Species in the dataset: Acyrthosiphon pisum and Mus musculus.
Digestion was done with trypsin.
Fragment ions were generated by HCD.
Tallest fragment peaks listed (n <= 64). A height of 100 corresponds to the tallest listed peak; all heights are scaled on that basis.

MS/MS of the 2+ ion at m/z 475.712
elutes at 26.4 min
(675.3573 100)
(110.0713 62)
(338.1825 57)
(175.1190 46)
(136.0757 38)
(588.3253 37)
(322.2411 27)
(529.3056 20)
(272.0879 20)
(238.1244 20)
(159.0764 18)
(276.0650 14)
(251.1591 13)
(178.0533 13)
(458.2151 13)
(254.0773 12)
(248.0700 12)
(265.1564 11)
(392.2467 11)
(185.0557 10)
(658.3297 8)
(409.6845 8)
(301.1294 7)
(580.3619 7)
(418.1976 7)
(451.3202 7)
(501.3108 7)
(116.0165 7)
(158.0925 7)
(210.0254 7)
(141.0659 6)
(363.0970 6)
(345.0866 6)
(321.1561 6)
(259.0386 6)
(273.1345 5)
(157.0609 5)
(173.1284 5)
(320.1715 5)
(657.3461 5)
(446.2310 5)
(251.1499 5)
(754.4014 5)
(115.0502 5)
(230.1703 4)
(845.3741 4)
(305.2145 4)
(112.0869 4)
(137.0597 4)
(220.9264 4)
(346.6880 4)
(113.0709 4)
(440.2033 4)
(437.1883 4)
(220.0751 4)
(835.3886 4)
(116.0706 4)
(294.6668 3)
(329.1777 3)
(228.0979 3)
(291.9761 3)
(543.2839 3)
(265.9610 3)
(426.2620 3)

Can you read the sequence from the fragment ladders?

The precursor sits at m/z 475.712 with charge 2+, so the neutral mass is 949.409 Da.

The y-ion series, read from the C-terminus, with a start of 19.018 (water plus a proton):
y1 175.1190: +156.1012 = R
y2 338.1825: +163.0635 = Y
y4 588.3253: +250.1428 = possibly H + L/I (order not shown)
y5 675.3573: +87.0320 = S
y6 835.3886: +160.0313 = C(+57.02)
Mass difference, last y ion to MH+: 115.03 = D

b ladder, starting at 1.007 for a proton, read from the N-terminus:
b2 276.0650: +275.0577 = possibly C(+57.02) + D (order not shown)
b3 363.0970: +87.0320 = S

From these steps alone: DC[Carbamidomethyl]S<250.1428>YR.

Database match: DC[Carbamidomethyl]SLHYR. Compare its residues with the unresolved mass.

The gap of 250.1428 is LH, calculated 250.143.
Its calculated mass is 949.408 Da, and the precursor gives 949.409.

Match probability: 0.95
Peaks accounted for:
110.07 imm. H
112.09 imm. R-NH3
136.08 imm. Y
158.09 y1-NH3
175.12 y1
248.07 a2
251.15 internal-LH
273.13 internal-HY-CO
276.07 b2
294.67 y4++
301.13 internal-HY
320.17 y2-H2O
321.16 y2-NH3
329.18 y5-H2O++
338.18 y2
345.09 b3-H2O
363.10 b3
409.68 y6-NH3++
418.20 y6++
458.22 y3-NH3
588.33 y4
657.35 y5-H2O
658.33 y5-NH3
675.36 y5
835.39 y6